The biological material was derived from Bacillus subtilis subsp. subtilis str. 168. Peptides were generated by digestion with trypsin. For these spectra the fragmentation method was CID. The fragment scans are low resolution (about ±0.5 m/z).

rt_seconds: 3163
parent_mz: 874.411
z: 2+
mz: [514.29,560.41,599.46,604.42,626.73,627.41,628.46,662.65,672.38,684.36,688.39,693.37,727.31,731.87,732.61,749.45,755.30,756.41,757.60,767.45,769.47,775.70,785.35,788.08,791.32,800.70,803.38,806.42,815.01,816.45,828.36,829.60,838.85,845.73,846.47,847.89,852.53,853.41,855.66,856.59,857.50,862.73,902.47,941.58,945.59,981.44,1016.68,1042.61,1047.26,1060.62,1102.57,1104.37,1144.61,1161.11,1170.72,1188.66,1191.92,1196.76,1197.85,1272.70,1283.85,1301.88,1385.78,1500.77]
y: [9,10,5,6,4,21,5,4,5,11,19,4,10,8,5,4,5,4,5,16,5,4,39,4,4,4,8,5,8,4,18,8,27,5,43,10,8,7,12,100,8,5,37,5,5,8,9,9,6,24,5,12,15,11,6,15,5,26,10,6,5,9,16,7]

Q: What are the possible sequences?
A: MSDLLQDVNQQLDQT 99%

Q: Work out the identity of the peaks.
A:
b5	560.41
y5	604.42
b6	688.39
b7-H2O	785.35
b7	803.38
y7	846.47
b8	902.47
y8	945.59
b9	1016.68
y9-H2O	1042.61
y9	1060.62
b10	1144.61
y10-H2O	1170.72
y10	1188.66
b11	1272.70
y11-H2O	1283.85
y11	1301.88
b12	1385.78
b13	1500.77